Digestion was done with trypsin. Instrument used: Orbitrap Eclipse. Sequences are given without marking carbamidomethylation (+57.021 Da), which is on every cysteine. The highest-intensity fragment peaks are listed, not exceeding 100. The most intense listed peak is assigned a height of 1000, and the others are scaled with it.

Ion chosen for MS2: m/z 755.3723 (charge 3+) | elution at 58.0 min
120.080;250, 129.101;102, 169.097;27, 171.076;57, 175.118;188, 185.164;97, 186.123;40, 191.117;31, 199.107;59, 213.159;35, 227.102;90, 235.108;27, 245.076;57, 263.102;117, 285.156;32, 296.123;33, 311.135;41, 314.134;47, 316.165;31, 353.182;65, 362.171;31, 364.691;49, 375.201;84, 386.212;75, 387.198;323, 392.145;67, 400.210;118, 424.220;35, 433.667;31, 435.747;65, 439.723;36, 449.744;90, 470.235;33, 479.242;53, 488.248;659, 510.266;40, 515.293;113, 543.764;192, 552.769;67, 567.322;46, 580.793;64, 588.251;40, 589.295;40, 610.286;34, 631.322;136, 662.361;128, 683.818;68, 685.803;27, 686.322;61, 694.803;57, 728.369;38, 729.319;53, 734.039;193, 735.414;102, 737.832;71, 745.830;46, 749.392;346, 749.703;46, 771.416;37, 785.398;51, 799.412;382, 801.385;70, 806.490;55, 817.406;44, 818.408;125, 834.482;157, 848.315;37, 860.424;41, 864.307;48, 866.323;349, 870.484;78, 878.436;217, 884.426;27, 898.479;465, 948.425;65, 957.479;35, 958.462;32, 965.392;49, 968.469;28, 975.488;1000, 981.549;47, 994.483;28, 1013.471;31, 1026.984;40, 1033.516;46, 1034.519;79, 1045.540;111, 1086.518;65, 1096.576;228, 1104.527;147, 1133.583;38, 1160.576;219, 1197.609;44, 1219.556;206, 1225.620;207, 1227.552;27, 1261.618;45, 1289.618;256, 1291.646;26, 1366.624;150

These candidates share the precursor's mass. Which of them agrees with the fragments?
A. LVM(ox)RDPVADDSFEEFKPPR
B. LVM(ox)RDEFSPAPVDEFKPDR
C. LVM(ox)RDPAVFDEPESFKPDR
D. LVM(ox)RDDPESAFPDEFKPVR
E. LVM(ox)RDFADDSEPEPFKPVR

Choice C (LVM(ox)RDPAVFDEPESFKPDR). Counting the matched b and y ions gives 11 for A, 9 for B, 29 for C, 6 for D and 6 for E.

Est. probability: 0.99
Matched peaks: 120.080 [Imm-F] | 169.097 [internal PA] | 175.118 [y1] | 185.164 [a2] | 199.107 [internal EP-28] | 213.159 [b2] | 227.102 [internal EP] | 235.108 [internal SF] | 245.076 [internal DE] | 263.102 [internal FD] | 296.123 [internal PES-18] | 314.134 [internal PES] | 316.165 [b5^2] | 362.171 [internal VFD] | 364.691 [b6^2] | 375.201 [y6^2] | 387.198 [y3] | 392.145 [internal FDE] | 400.210 [b7^2] | 439.723 [y7^2] | 449.744 [b8^2] | 479.242 [y8-18^2] | 488.248 [y8^2] | 515.293 [y4] | 543.764 [y9-18^2] | 552.769 [y9^2] | 567.322 [b5-64] | 580.793 [b10^2] | 589.295 [internal PESFK] | 610.286 [y10^2] | 631.322 [b5] | 662.361 [y5] | 683.818 [y11^2] | 728.369 [b6] | 734.039 [precursor-64^3] | 735.414 [b7-64] | 749.392 [y6] | 771.416 [a7] | 799.412 [b7] | 834.482 [b8-64] | 860.424 [y7-18] | 870.484 [a8] | 878.436 [y7] | 898.479 [b8] | 957.479 [y8-18] | 958.462 [y8-17] | 975.488 [y8] | 981.549 [b9-64] | 1045.540 [b9] | 1086.518 [y9-18] | 1096.576 [b10-64] | 1104.527 [y9] | 1160.576 [b10] | 1219.556 [y10] | 1225.620 [b11-64] | 1261.618 [a11] | 1289.618 [b11] | 1366.624 [y11]